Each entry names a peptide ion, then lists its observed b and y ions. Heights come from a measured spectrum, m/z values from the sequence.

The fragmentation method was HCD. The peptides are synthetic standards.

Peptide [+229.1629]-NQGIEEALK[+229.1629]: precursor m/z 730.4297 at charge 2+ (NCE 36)
344.213 609 b1
376.276 999 y1
472.272 490 b2
489.360 579 y2
529.293 410 b3
560.397 589 y3
642.377 569 b4
689.440 390 y4
771.420 480 b5
818.482 559 y5
900.462 549 b6
931.566 180 y6
971.500 649 b7
988.588 470 y7
1084.584 559 b8
1116.646 260 y8

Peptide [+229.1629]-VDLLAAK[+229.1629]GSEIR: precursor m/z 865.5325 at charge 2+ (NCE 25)
175.119 290 y1
288.203 819 y2
329.239 280 b1
444.266 679 b2
504.278 50 y4
557.350 190 b3
561.299 200 y5
643.903 999 y10(2+)
670.434 240 b4
701.417 100 y11(2+)
741.471 120 b5
812.508 70 b6
918.557 100 y6
989.594 160 y7
1060.631 200 y8
1169.766 70 b7
1173.715 80 y9
1286.799 240 y10
1401.826 70 y11
1442.862 220 b10

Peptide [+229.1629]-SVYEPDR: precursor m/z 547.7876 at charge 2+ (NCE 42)
175.119 999 y1
317.202 300 b1
387.199 490 y3
416.271 380 b2
516.241 30 y4
579.334 300 b3
679.305 60 y5
708.377 330 b4
778.373 40 y6
920.456 100 b6

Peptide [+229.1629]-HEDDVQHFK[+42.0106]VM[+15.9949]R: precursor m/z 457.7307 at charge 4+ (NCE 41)
175.119 310 y1
184.118 370 b1(2+)
248.639 160 b2(2+)
306.153 430 b3(2+)
322.154 40 y2
363.666 839 b4(2+)
364.175 250 b7(3+)
367.229 999 b1
413.201 140 b5(2+)
421.223 100 y3
438.231 60 y6(2+)
477.230 60 b6(2+)
496.272 80 b2
545.759 70 b7(2+)
591.328 50 y4
611.299 100 b3
619.294 20 b8(2+)
726.326 460 b4
738.397 50 y5
825.394 140 b5
953.453 140 b6

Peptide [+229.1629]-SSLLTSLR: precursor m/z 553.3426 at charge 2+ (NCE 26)
175.119 999 y1
317.202 170 b1
404.234 90 b2
517.318 210 b3
589.367 150 y5
630.402 390 b4
702.451 130 y6
731.450 320 b5
789.483 240 y7
818.482 679 b6
931.566 549 b7

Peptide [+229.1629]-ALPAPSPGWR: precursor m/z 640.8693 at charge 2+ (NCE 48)
175.119 250 y1
301.207 999 b1
361.198 30 y2
414.291 450 b2
418.220 20 y3
511.344 60 b3
515.273 120 y4
582.381 190 b4
602.305 20 y5
699.357 70 y6
766.466 10 b6
770.394 20 y7
867.447 100 y8
980.531 20 y9

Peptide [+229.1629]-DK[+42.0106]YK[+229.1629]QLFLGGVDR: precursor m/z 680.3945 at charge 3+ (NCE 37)
175.119 390 y1
345.197 100 b1
446.236 20 y4
503.257 70 y5
515.303 50 b2
518.316 60 b4(2+)
582.345 120 b5(2+)
616.341 60 y6
638.887 100 b6(2+)
678.366 40 b3
681.409 999 y10(2+)
712.421 80 b7(2+)
763.410 80 y7
768.963 10 b8(2+)
797.474 10 b9(2+)
825.985 20 b10(2+)
847.993 20 y12(2+)
876.494 50 y8
933.032 50 b12(2+)
1004.552 20 y9

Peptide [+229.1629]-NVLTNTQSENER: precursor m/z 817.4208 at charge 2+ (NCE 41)
175.119 559 y1
304.162 80 y2
344.213 999 b1
418.204 240 y3
443.282 639 b2
547.247 60 y4
556.366 440 b3
634.279 110 y5
657.413 220 b4
762.338 70 y6
771.456 200 b5
863.385 110 y7
872.504 100 b6
977.428 110 y8
1000.562 50 b7
1078.476 170 y9
1087.594 20 b8
1191.560 170 y10
1216.637 10 b9
1290.628 90 y11
1330.680 10 b10

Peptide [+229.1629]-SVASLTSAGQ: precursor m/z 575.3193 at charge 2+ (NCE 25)
147.076 729 y1
204.098 999 y2
275.135 230 y3
362.167 170 y4
416.271 20 b2
463.215 120 y5
487.308 100 b3
574.340 170 b4
687.424 340 b5
788.472 430 b6
875.504 360 b7
946.541 589 b8
1003.562 659 b9

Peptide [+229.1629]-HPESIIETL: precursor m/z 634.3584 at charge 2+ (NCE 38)
132.102 280 y1
233.150 470 y2
340.682 999 b4(2+)
367.229 979 b1
397.224 350 b5(2+)
453.766 130 b6(2+)
518.287 60 b7(2+)
593.324 190 b3
680.357 779 b4
793.441 979 b5
906.525 340 b6
1035.567 180 b7

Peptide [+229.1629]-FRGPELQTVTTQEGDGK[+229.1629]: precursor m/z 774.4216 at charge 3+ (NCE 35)
267.173 10 b2(2+)
376.276 180 y1
377.239 20 b1
408.732 150 b5(2+)
431.727 20 y6(2+)
433.297 999 y2
465.274 60 b6(2+)
529.303 430 b7(2+)
533.340 50 b2
548.324 210 y3
579.827 599 b8(2+)
590.361 20 b3
605.346 729 y4
629.361 370 b9(2+)
679.885 300 b10(2+)
730.409 120 b11(2+)
734.388 529 y5
753.404 80 y12(2+)
794.438 150 b12(2+)
816.457 130 b5
858.960 150 b13(2+)
862.447 200 y6
887.470 30 b14(2+)
929.541 80 b6
944.984 120 b15(2+)
963.494 270 y7
973.495 20 b16(2+)
1057.599 120 b7
1064.542 310 y8
1158.647 140 b8
1163.611 50 y9
1257.715 110 b9
1264.658 40 y10
1358.763 50 b10
1392.717 30 y11
1459.811 30 b11

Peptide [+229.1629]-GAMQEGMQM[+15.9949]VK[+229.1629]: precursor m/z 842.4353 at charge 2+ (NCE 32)
287.192 250 b1
358.229 500 b2
376.276 999 y1
475.344 375 y2
489.269 500 b3
617.328 500 b4
746.370 624 b5
803.392 375 b6
934.432 375 b7
938.500 125 y6
1062.491 500 b8